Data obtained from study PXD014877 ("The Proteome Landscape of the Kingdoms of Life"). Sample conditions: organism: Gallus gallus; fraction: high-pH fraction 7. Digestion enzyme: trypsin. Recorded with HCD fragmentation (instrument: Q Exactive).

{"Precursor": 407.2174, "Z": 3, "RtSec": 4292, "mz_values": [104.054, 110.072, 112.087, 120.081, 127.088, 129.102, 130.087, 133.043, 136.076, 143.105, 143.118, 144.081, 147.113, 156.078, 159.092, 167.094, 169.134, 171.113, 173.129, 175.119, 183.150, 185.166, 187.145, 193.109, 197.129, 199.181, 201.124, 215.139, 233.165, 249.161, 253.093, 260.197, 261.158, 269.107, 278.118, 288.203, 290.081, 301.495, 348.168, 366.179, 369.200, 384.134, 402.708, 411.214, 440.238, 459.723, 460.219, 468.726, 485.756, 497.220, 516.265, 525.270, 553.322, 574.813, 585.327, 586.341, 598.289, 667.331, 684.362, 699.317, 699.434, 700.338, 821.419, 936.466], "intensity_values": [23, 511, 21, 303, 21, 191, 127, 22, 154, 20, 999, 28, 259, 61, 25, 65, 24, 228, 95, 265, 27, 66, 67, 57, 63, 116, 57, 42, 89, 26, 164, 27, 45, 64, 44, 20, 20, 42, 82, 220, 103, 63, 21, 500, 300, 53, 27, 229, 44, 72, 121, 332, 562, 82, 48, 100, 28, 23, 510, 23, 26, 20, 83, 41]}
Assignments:
175.119 y1
369.200 y2
440.238 y3
553.322 y4
684.362 y5
821.419 y6
411.214 y6++
468.726 y7++
525.270 y8++
171.113 b2
667.331 b6
459.723 y7-H2O++
460.219 y7-NH3++
516.265 y8-H2O++
143.118 a2
253.093 int. DH
269.107 int. HM
366.179 int. LDH
384.134 int. DHM
497.220 int. LDHM
104.054 immonium M
110.072 immonium H
112.087 immonium R-NH3
Top hit: AVLDHMLAH[Carbamidomethyl]R
Confidence: 0.90
Modifications: carbamidomethylation on H9; Monoisotopic mass: 1218.6292 Da; Precursor mass error: +1.0 ppm; Intensity explained: 67%; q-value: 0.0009; Protein's organism: Gallus gallus